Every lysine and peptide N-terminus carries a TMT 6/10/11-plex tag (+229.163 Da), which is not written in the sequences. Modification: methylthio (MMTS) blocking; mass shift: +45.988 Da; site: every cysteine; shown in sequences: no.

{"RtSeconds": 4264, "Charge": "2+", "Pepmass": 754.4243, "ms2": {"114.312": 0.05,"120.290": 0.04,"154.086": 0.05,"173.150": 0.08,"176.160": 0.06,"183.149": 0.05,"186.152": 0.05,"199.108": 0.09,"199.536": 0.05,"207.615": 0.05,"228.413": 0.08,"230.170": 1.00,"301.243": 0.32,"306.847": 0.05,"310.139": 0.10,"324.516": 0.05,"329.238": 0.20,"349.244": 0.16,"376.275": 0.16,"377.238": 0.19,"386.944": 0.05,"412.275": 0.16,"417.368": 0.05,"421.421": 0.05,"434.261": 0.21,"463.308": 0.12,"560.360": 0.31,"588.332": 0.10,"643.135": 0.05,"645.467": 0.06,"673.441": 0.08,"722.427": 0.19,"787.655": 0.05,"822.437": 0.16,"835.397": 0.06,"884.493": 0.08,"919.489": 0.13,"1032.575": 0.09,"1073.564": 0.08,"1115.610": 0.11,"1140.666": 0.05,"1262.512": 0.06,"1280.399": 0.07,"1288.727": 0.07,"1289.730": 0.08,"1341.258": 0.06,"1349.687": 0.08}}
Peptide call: VM[+15.9949]PICLPSK (high)
Mods: oxidation on M2 | Intensity explained: 55% | Backbone bonds with an ion: 7 of 8 | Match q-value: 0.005 | Organism: Oryctolagus cuniculus
Peaks accounted for:
376.275	y1
463.308	y2
560.360	y3
673.441	y4
822.437	y5
1032.575	y7
329.238	b1
835.397	b5
1115.610	y8-CH4SO
412.275	b2-CH4SO
884.493	b6-CH4SO
301.243	a1
722.427	prec-CH4SO²⁺
230.170	cleaved tag

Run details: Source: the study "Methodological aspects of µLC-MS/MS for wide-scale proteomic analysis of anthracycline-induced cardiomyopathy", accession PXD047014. The sample is from Oryctolagus cuniculus. Sample conditions: strain: New Zealand White; material: left ventricular myocardium; tmt channels: daunorubicin-treated and saline control, 3 animals each. Digestion enzyme: trypsin. Instrument: Q Exactive, HCD.